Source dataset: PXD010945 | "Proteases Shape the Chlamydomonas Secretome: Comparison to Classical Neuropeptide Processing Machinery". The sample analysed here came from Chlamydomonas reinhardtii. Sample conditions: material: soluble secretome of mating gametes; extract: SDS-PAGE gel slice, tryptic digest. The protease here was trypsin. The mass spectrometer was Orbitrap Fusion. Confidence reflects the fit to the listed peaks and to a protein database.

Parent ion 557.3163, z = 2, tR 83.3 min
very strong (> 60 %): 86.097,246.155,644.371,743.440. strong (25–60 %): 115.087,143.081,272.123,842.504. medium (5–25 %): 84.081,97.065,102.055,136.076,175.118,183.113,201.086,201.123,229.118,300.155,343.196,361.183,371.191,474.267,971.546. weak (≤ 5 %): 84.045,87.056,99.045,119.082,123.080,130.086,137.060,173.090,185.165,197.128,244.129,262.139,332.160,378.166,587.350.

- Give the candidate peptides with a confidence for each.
  #1 AAEVVGLIDAR (0.99)

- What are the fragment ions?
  {"imm. E-H2O": 84.045, "imm. L/I": 86.097, "imm. E": 102.055, "a_2+": 115.087, "b_2+": 143.081, "int AE-CO": 173.090, "y_1+": 175.118, "int AE": 201.086, "int EV-CO": 201.123, "int EV": 229.118, "a_3+": 244.129, "y_2+": 246.155, "b_3+": 272.123, "int AEV": 300.155, "a_4+": 343.196, "y_3+": 361.183, "b_4+": 371.191, "y_4+": 474.267, "y_5+": 587.350, "y_6+": 644.371, "y_7+": 743.440, "y_8+": 842.504, "y_9+": 971.546}

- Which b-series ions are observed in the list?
  b2, b3 and b4.

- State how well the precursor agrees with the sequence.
  The theoretical m/z is 557.3168, which gives an error of -0.8 ppm.

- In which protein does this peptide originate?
  Carboxypeptidase (CHLRE_01g011300v5, A0A2K3E5K9), residues 286 to 296.

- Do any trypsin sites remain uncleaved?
  None.